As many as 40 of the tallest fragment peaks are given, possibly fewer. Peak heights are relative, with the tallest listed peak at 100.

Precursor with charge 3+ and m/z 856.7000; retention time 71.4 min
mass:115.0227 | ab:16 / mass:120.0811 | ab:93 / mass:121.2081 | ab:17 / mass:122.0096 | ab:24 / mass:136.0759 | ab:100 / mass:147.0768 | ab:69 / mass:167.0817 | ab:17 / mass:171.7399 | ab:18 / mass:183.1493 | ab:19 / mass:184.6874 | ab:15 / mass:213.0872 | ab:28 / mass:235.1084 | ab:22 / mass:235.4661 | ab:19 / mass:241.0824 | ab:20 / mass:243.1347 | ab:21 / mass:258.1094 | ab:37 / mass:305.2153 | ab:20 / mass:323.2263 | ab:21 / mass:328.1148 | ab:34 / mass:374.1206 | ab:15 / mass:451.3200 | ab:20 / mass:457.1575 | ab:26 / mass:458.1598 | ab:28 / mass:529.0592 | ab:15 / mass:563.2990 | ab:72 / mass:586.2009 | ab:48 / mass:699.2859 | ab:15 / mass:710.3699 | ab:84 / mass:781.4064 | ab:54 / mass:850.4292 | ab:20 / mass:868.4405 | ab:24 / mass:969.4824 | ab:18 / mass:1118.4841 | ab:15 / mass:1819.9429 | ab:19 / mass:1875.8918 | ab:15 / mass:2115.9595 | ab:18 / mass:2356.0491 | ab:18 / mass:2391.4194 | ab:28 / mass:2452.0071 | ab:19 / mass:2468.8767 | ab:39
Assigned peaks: 147.08 [y1 +Q] | 563.30 [b2 +[+304.2071]-EE] | 710.37 [b3 +F] | 781.41 [b4 +A] | 868.44 [b5 +S] | 969.48 [b6 +T] | 1118.48 [b7 +C[+45.9877]] | 258.11 [y2-H2O] | 850.43 [b5-H2O] | 213.09 [PD internal] | 235.11 [AY internal] | 243.13 [EI internal] | 328.11 [PDD internal] | 374.12 [DEE internal] | 457.16 [PDDE internal] | 586.20 [PDDEE internal] | 699.29 [PDDEEI internal] | 120.08 [immonium F] | 136.08 [immonium Y] | 305.22 [intact tag]
Interpretation: [+304.2071]-EEFASTC[+45.9877]PDDEEIELAYEQ
Confidence in the match: 90%
Elemental formula: C103[13C]7H163N21[15N]2O43S2 | Calculated mass: 2567.0892 Da | Matched intensity: 67% | Backbone bonds with an ion: 7 of 18 | Source protein: Chloride intracellular channel protein 1 (CLIC1, O00299) | Precursor neutral mass: 2567.078 Da | Order taken from the database: E1-E2, P8-E18

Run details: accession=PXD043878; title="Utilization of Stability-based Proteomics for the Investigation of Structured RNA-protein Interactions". Origin (species): Homo sapiens. The protein sample was treated with trypsin for digestion. Fragment spectra were generated by HCD and measured on Orbitrap Exploris 480.